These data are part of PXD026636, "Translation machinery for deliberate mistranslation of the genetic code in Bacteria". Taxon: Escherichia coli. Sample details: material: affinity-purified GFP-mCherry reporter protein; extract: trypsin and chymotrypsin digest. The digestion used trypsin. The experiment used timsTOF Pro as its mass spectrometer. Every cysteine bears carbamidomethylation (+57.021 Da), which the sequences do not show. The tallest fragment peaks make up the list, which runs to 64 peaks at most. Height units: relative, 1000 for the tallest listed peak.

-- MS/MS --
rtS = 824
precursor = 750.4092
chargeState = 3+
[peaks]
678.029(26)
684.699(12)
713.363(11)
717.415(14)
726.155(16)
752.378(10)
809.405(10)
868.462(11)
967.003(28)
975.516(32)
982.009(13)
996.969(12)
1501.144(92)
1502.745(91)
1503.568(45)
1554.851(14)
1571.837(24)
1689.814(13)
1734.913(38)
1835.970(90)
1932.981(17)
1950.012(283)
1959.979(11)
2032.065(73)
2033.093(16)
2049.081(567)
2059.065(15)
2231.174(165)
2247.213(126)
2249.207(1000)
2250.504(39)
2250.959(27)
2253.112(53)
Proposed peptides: {"SLVNTYQEILKNELAEKEK": "90%"}
Molecular formula: C99H165N25O34; Intensity explained: 73%; Bond coverage: 6 of 18; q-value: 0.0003; From protein: Cytosol non-specific dipeptidase (pepD, P15288); Position in protein: 278-296; Organism: Escherichia coli; Residues whose order the peaks leave open: S1-L2, Q7-E13, L14-K19
Ion assignments:
y6 717.415
y13 1571.837
y14 1734.913
y15 1835.970
y16 1950.012
y16++ 975.516
y17 2049.081
y13-NH3 1554.851
y16-NH3 1932.981
y16-NH3++ 967.003
y17-NH3 2032.065
p 2249.207